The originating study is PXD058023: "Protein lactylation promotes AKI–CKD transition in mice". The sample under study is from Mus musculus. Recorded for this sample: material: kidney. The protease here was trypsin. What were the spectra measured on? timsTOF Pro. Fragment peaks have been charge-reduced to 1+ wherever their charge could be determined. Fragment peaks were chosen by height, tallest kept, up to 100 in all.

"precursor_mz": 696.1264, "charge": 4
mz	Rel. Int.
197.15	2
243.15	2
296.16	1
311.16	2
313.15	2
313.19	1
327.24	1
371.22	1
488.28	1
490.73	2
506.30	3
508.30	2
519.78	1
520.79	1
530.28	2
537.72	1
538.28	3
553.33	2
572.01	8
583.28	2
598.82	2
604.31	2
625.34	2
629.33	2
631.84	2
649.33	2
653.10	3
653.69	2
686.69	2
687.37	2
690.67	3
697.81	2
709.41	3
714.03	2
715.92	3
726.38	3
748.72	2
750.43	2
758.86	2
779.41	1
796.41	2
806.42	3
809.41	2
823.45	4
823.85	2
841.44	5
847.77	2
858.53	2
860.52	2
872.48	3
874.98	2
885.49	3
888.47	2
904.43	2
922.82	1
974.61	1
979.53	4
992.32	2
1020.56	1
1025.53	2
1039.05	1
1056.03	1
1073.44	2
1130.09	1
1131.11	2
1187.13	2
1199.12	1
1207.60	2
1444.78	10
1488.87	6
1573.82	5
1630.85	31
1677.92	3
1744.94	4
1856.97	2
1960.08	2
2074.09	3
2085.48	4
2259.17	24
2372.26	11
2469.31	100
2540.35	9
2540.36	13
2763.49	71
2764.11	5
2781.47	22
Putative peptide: QLAPIWDK(+86.04)LGETYKDHENIIIAK - probable
PTMs: hydroxyisobutyrylation on K8
Monoisotopic mass: 2780.4749 Da
Precursor error: +0.6 ppm
Backbone bonds with an ion: 11 of 22
Organism: Mus musculus
Precursor neutral mass: 2780.476 Da
Annotation: [(296.16, "b3-NH3"), (313.19, "b3"), (506.30, "b5-NH3"), (519.78, "b8++"), (629.33, "internal IWDK(+86.04)"), (709.41, "b6"), (726.38, "internal PIWDK(+86.04)"), (806.42, "b7-H2O"), (872.48, "y15++"), (979.53, "y16++"), (1020.56, "b8-H2O"), (1056.03, "b17++"), (1130.09, "y18++"), (1444.78, "y12"), (1573.82, "y13"), (1630.85, "y14"), (2259.17, "y18"), (2372.26, "y19"), (2469.31, "y20"), (2540.35, "y21"), (2781.47, "p")]